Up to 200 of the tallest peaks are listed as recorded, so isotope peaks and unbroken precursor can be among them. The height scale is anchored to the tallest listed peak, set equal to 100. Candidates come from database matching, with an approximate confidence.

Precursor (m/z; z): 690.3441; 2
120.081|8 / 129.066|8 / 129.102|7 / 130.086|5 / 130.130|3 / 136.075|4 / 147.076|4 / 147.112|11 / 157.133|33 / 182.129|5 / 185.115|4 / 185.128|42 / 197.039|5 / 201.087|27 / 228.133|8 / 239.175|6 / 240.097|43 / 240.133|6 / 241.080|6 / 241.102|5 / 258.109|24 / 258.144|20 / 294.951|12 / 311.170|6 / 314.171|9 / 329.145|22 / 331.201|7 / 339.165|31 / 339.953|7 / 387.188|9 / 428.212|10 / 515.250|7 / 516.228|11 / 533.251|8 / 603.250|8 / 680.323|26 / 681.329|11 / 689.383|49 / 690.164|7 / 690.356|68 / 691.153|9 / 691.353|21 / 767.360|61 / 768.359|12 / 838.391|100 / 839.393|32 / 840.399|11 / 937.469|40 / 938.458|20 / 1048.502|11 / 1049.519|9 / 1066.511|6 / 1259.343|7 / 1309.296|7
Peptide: IAEQVASFQEEK at M+1 [highly likely]
Chemical formula: C60H95N15O22 | Theoretical neutral mass: 1377.6776 Da | Share of listed intensity explained: 65% | Cleavages seen: 8 of 11 | Source protein: Catenin alpha-1 (CTNNA1, P35221) | Position in protein: 684-695 | Observed mass: 1378.674 Da (M+1 peak)
What each peak is: 147.11: y1 | 533.25: y4 | 680.32: y5 | 767.36: y6 | 838.39: y7 | 937.47: y8 | 185.13: b2 | 314.17: b3 | 129.10: y1-H2O | 130.09: y1-NH3 | 258.14: y2-H2O | 387.19: y3-H2O | 515.25: y4-H2O | 516.23: y4-NH3 | 1048.50: y9-NH3 | 157.13: a2 | 201.09: AE internal | 228.13: QV internal | 240.10: EQ-H2O internal | 258.11: EQ internal | 329.15: AEQ internal | 428.21: AEQV internal | 120.08: imm(F) | 241.10: EQ-H2O internal isotope | 681.33: y5 isotope | 768.36: y6 isotope | 839.39: y7 isotope | 840.40: y7 2nd isotope

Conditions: Source organism: Homo sapiens. Digested with trypsin. The spectra were recorded with HCD fragmentation.